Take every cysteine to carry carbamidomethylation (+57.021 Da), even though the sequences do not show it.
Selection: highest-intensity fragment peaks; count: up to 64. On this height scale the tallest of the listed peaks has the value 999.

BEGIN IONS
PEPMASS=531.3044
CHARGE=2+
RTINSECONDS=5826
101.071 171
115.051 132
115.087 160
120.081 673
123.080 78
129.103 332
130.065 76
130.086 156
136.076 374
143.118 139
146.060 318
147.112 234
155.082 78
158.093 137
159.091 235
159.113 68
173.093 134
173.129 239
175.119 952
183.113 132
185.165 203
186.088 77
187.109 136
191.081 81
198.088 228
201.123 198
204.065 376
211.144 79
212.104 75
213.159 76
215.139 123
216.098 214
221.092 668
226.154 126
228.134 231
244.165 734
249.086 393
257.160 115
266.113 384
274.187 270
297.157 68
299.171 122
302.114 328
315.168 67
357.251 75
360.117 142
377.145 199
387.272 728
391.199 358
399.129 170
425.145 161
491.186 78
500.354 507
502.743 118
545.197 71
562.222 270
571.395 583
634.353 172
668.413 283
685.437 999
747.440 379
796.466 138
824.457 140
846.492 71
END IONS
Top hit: [+43.0058]-ATVLNYLPK
Conf.: 0.85
Modifications: carbamylation on the N-terminus
Molecular formula: C49H80N12O14
Theoretical neutral mass: 1060.5917 Da
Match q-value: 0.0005
Residues whose order the peaks leave open: N5-Y6
Peak identities: b1 115.051 | y1-H2O 129.103 | y1-NH3 130.086 | immonium Y 136.076 | y1 147.112 | b2-H2O 198.088 | b2 216.098 | y2-H2O 226.154 | y2 244.165 | b3-H2O 297.157 | b3 315.168 | y3 357.251 | y5 634.353 | y6 747.440 | y7 846.492

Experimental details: The study covers Mycobacterium tuberculosis and Homo sapiens. Conditions of this sample: extract: FASP tryptic digest. Protease for the digest: trypsin. The instrument was Q Exactive, and the fragmentation method was HCD.